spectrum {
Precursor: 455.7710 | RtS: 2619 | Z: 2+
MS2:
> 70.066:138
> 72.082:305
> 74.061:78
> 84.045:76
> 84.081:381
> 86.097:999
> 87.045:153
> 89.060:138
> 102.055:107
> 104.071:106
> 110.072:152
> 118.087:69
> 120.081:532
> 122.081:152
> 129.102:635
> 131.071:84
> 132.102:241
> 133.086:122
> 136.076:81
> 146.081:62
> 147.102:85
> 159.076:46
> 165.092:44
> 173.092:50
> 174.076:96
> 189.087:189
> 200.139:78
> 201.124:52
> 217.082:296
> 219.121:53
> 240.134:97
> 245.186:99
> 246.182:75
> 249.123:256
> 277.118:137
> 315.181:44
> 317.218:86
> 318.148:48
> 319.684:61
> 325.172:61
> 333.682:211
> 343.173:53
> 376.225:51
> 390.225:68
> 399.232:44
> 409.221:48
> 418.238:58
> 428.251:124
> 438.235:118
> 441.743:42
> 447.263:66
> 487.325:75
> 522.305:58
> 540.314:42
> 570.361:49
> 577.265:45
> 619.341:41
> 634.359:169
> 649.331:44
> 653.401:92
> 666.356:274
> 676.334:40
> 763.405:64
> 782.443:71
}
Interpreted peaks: 132.102 y1 +L; 245.186 y2 +I; 540.314 y5 +GTH; 653.401 y6 +I; 782.443 y7 +E; 428.251 b4; 666.356 b6 +TH; 333.682 b6++; 390.225 b7++ +I; 522.305 y5-H2O; 240.134 b2-H2O; 649.331 b6-NH3; 325.172 b6-NH3++; 447.263 p-NH3++; 409.221 internal-IGTH; 74.061 T immonium; 84.045 E-H2O immonium; 84.081 K-NH3 immonium; 86.097 L/I immonium; 102.055 E immonium; 110.072 H immonium
First choice: KEIGTHIL
Confidence: 95%
Not ruled out: none in contention
Modifications: none | Formula: C41H71N11O12 | Calculated monoisotopic mass: 909.5284 Da | Precursor error: -1.0 ppm | Bond coverage: 6 of 7 | Species: Homo sapiens

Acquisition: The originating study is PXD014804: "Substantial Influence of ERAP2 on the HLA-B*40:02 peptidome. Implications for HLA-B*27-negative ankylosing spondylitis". Taxon: Homo sapiens. Conditions of this sample: strain: HMy2.C1R transfected with HLA-B*40:02; material: B lymphoblastoid cells; extract: HLA class I-bound peptides (W6/32 immunoaffinity, acid elution). The peptides were analyzed without enzymatic digestion. Instrument: Q Exactive, HCD.